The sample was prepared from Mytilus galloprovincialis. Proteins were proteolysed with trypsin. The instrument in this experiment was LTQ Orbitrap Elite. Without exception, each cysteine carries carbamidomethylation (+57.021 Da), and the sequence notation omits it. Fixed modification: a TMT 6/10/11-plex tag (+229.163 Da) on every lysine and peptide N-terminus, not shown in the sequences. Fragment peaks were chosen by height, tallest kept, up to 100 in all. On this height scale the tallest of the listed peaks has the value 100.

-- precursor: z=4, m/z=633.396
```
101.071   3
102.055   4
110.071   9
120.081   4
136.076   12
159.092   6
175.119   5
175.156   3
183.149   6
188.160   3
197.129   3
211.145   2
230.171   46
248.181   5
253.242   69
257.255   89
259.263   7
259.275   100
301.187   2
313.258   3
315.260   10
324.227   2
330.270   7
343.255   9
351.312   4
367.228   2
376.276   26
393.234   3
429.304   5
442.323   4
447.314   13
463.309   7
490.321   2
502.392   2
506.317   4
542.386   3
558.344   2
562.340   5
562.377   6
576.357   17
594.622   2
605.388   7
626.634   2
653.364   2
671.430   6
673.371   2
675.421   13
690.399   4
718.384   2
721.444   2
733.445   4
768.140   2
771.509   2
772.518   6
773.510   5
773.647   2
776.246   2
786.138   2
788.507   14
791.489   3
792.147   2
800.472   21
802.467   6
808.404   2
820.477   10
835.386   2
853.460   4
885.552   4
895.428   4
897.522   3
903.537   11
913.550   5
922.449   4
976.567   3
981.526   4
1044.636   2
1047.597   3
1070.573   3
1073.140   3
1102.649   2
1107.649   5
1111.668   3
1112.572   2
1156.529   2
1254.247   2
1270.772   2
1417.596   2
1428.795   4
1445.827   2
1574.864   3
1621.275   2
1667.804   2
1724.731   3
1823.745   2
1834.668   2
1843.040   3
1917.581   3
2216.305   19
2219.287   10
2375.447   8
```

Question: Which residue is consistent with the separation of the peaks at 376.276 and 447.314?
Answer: Spacing 71.038 -> alanine (A), residue mass 71.037.

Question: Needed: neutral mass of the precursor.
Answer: Applying (m/z − 1.00728) × 4 yields 2529.555 Da.

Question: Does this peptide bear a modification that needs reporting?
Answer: The answer is no.

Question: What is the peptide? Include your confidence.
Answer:
#1 LVKEENVKDLVEAK - very strong, 99%

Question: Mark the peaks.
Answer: 102.06 immonium E | 230.17 cleaved tag | 315.26 a1 | 343.26 b1 | 376.28 y1 | 429.30 y2-H2O | 442.32 b2 | 447.31 y2 | 558.34 y3-H2O | 576.36 y3 | 671.43 y8-H2O²⁺ | 675.42 y4 | 788.51 y5 | 903.54 y6 | 1270.77 b7

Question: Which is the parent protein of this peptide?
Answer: UDP-glucose:glycoprotein glucosyltransferase (MGAL_10B055210, A0A8B6CDP2), residues 805 to 818.

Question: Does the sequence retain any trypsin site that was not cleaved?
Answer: Missed cleavages: 2; C-terminal to K3 and K8.

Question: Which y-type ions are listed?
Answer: y1, y2, y3, y4, y5 and y6.